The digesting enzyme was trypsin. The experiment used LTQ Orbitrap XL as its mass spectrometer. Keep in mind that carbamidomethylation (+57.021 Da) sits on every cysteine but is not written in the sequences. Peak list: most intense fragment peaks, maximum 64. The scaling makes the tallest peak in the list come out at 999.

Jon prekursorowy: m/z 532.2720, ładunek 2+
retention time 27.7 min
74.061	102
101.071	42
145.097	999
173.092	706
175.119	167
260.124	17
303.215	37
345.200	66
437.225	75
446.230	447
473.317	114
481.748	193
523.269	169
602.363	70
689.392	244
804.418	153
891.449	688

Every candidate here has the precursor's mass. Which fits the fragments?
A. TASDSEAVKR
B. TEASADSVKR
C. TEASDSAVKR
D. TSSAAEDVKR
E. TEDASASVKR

Answer: A
b and y ions matched: 12 for A, 3 for B, 4 for C, 3 for D and 3 for E.

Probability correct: 99%
What each peak is: 74.061 (a1); 145.097 (a2); 173.092 (b2); 175.119 (y1); 260.124 (b3); 303.215 (y2); 345.200 (y6 2+); 437.225 (y8-H2O 2+); 446.230 (y8 2+); 473.317 (y4); 481.748 (y9 2+); 523.269 (prec-H2O 2+); 602.363 (y5); 689.392 (y6); 804.418 (y7); 891.449 (y8)